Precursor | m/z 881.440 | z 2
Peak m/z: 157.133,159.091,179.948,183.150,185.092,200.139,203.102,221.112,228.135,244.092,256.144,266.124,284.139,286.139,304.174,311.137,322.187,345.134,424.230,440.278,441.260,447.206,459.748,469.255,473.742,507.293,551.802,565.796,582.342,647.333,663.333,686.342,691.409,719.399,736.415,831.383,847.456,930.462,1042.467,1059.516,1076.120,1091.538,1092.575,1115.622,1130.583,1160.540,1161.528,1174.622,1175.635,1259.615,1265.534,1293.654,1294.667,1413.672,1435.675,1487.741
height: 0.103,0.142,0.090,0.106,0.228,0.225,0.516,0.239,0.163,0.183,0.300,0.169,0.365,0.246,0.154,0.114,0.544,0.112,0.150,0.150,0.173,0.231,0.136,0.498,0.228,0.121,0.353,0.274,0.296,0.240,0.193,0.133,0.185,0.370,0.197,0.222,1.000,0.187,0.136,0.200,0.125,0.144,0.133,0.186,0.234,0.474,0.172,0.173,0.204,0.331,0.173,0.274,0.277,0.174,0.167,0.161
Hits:
1. AIHFIHQPWYFTTT: 99%
Modified residues: none | Formula: C87H116N20O20 | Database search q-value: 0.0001 | Protein's organism: Homo sapiens | Neutral mass: 1760.865 Da
Annotation: 157.133: a2 | 159.091: imm W | 203.102: y2-H2O | 221.112: y2 | 304.174: b3-H2O | 322.187: b3 | 424.230: b7++ | 441.260: a4 | 447.206: int. PWY | 469.255: b4 | 565.796: b9++ | 582.342: b5 | 647.333: b10++ | 719.399: b6 | 847.456: b7 | 1130.583: b9 | 1293.654: b10 | 1294.667: b10 M+1

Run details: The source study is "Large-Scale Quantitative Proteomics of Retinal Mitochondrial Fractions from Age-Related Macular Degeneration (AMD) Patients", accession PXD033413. The biological source of the sample is Homo sapiens. RPE pellets freeze/thawed, differential centrifugation to organelle-enriched fraction; surfactant cocktail extraction, precipitation, on-pellet tryptic digestion; nano-LC (65 cm C18, 180 min) Orbitrap Fusion Lumos DDA, HCD, 240k MS1 (IonStar label-free). Conditions of this sample: material: retinal pigment epithelium, organelle-enriched fraction; clinical group: early AMD (Minnesota Grading System stage 2). The enzyme used for digestion was trypsin. Spectra were acquired on Orbitrap Fusion Lumos.